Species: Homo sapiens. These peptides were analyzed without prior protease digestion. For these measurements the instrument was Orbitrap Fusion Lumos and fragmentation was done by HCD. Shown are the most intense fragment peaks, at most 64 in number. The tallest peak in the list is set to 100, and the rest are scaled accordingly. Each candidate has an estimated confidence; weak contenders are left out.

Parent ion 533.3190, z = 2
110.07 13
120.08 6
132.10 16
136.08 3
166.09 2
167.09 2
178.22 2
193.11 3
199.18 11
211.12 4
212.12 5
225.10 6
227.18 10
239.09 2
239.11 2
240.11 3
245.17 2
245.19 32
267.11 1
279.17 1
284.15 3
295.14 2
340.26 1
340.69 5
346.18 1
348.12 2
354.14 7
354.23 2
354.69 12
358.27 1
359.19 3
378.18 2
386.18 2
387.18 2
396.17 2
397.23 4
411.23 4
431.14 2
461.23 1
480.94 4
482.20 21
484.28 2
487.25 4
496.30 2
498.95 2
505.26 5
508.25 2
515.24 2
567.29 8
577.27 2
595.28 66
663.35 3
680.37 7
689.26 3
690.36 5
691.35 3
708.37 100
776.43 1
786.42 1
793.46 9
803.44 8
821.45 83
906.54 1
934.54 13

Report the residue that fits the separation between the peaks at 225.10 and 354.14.
Between the peaks lies a gap of 129.04, matching glutamate (E), for which the residue mass is 129.04.

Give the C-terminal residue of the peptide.
Leucine or isoleucine [L/I].

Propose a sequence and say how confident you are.
* SHEQIILLL (prob. 99%)

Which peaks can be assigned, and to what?
708.37 [b6], 821.45 [b7], 595.28 [b5], 245.19 [y2], 482.20 [b4], 132.10 [y1], 934.54 [b8], 110.07 [H immonium], 354.69 [b6++], 227.18 [y2-H2O], 793.46 [a7], 803.44 [b7-H2O], 567.29 [a5], 680.37 [a6], 354.14 [b3], 225.10 [b2], 690.36 [b6-H2O], 411.23 [b7++], 691.35 [b6-NH3], 577.27 [b5-H2O], 508.25 [int. HEQI], 239.11 [int. HE-CO], 484.28 [int. EQII], 346.18 [b6-NH3++], 906.54 [a8], 267.11 [int. HE], 340.26 [y3-H2O], 358.27 [y3]

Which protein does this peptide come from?
Zinc finger FYVE domain-containing protein 16 (ZFYVE16, Q7Z3T8), residues 1043 to 1051.

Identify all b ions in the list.
b2, b3, b4, b5, b6, b7 and b8.

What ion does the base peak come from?
m/z 708.37 is due to b6, that is, the first 6 residues (SHEQII), charge 1+.

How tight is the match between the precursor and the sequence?
Referenced to the computed m/z of 533.3188, the error is +0.4 ppm.